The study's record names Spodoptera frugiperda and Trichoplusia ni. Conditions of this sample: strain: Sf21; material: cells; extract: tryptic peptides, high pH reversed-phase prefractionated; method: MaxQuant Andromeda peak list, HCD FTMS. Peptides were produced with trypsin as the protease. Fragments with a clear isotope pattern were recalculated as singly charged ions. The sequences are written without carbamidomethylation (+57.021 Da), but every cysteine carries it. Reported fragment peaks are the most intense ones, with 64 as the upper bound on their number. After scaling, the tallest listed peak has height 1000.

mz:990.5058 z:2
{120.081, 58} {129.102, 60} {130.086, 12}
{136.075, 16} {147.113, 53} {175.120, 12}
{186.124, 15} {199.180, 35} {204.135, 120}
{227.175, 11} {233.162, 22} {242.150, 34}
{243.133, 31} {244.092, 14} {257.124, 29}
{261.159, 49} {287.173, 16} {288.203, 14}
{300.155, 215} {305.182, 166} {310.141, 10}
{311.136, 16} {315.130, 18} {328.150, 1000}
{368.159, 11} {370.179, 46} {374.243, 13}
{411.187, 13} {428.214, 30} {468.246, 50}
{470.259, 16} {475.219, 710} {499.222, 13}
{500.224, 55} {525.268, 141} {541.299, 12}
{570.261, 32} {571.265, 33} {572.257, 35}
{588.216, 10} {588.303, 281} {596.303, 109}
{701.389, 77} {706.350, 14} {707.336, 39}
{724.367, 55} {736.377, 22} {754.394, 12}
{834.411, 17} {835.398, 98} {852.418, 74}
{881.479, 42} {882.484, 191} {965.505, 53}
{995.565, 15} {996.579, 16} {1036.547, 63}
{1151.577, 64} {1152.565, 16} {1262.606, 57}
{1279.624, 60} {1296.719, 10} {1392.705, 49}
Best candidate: [+27.9949]-DALFLIQDAIQQAGYTGK
Estimated probability: 90%
PTMs: formylation on the N-terminus | Matched intensity: 85% | Bond coverage: 15 of 17 | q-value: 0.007 | Measured neutral mass: 1978.997 Da | Stretches of unproven order: D1-L3
Annotation: 120.081 [imm(F)] | 129.102 [y1-H2O] | 130.086 [y1-NH3] | 136.075 [imm(Y)] | 147.113 [y1] | 186.124 [y2-H2O] | 199.180 [int. LI-CO] | 204.135 [y2] | 227.175 [int. LI] | 242.150 [int. IQ] | 244.092 [int. QD] | 257.124 [int. QQ] | 261.159 [int. LF] | 287.173 [y3-H2O] | 300.155 [a3] | 305.182 [y3] | 310.141 [b3-H2O] | 315.130 [int. QDA] | 328.150 [b3] | 374.243 [int. LFL] | 428.214 [int. IQDA] | 468.246 [y4] | 470.259 [int. LIQD] | 475.219 [b4] | 525.268 [y5] | 588.303 [b5] | 596.303 [y6] | 701.389 [b6] | 706.350 [y7-H2O] | 707.336 [y7-NH3] | 724.367 [y7] | 834.411 [y8-H2O] | 835.398 [y8-NH3] | 852.418 [y8] | 965.505 [y9] | 1036.547 [y10] | 1151.577 [y11] | 1262.606 [y12-NH3] | 1279.624 [y12] | 1392.705 [y13]